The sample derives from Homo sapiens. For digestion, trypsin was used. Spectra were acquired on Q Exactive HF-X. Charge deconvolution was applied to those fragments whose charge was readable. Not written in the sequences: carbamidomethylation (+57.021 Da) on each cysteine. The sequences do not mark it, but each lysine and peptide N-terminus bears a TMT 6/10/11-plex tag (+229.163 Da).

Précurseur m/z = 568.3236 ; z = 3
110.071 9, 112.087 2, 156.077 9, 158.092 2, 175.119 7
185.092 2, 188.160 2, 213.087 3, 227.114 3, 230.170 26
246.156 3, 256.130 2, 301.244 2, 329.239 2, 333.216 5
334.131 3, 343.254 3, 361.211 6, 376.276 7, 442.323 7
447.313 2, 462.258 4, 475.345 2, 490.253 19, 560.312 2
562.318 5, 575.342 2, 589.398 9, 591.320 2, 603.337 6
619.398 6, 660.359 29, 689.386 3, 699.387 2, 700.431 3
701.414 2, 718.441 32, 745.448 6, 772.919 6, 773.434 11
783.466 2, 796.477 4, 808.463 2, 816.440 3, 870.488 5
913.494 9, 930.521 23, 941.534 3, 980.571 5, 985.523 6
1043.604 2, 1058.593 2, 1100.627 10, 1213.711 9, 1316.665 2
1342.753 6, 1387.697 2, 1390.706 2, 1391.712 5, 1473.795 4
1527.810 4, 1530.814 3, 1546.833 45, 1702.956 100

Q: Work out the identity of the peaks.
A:
112.087,Imm-R-NH3
158.092,y1-NH3
175.119,y1
185.092,int. PD-CO
213.087,int. PD
230.170,cleaved tag
333.216,a1
361.211,b1
462.258,a2
490.253,b2
562.318,parent-H2O+++
575.342,a3
589.398,y3
603.337,b3
660.359,b4
699.387,int. PDEK
700.431,y4-H2O
701.414,y4-NH3
718.441,y4
816.440,y5-NH3
870.488,b6
913.494,y6-NH3
930.521,y6
985.523,b7
1043.604,y7
1100.627,y8
1213.711,y9
1342.753,y10
1702.956,parent

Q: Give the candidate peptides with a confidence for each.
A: MEIGLPDEKGR
Assignment confidence: near certain

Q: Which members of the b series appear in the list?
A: b1, b2, b3, b4, b6 and b7.